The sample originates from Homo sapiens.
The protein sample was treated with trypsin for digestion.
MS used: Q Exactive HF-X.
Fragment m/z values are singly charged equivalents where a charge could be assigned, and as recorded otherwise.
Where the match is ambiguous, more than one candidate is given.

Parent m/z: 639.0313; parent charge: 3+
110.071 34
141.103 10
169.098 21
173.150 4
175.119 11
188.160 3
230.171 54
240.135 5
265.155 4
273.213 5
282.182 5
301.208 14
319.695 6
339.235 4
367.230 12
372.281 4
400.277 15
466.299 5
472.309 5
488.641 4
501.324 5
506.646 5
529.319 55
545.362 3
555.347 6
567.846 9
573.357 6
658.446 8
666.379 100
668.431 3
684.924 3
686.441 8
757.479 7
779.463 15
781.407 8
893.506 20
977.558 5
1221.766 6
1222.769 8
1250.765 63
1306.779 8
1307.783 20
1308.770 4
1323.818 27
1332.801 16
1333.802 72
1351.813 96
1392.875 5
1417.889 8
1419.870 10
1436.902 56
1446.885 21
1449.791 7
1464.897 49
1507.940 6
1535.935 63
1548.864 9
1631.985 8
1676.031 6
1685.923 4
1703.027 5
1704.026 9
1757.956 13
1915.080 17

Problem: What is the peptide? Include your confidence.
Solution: (+229.16)-HVAEDLGK(+229.16)VFGER
Assignment confidence: 99%
Close rivals: none in contention

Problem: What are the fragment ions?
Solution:
110.071	immonium H
175.119	y1
230.171	whole tag
339.235	a1
367.230	b1
466.299	b2
567.846	y8^2+
666.379	b4
781.407	b5
1308.770	b8
1449.791	y11
1548.864	y12
1915.080	precursor

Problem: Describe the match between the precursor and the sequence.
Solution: The deviation from the calculated m/z of 639.0316 is -0.4 ppm.

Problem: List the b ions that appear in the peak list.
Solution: b1, b2, b4, b5 and b8.